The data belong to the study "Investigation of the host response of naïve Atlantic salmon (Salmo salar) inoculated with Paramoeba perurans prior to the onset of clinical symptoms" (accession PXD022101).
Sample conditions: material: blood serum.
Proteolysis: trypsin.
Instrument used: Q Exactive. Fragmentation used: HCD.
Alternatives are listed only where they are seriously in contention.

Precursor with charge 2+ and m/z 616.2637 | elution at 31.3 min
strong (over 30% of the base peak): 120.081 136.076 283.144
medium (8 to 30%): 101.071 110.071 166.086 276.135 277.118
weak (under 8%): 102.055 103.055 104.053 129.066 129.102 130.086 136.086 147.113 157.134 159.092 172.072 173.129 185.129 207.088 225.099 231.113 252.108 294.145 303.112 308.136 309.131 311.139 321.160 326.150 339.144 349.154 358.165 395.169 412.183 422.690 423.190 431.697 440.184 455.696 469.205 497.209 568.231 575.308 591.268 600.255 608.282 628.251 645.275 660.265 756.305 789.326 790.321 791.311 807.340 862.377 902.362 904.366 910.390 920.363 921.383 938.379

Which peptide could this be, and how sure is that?
FYTSHNGMQF
How sure: 98%

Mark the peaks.
immonium Q (101.071), immonium M (104.053), immonium H (110.071), immonium F (120.081), immonium Y (136.076), y1 (166.086), NG internal (172.072), SH-18 internal (207.088), SH internal (225.099), HN internal (252.108), y2-18 (276.135), y2-17 (277.118), a2 (283.144), y2 (294.145), NGM internal (303.112), HNG internal (309.131), b2 (311.139), b7-18(2+) (395.169), b3 (412.183), TSHN internal (440.184), b7-18 (789.326), b7-17 (790.321), b7 (807.340), y8-17 (904.366), a8 (910.390), b8-18 (920.363), y8 (921.383), b8 (938.379)

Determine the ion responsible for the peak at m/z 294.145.
m/z 294.145, ion y2, the last 2 residues (QF), charge 1+.

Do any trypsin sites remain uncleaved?
No, none.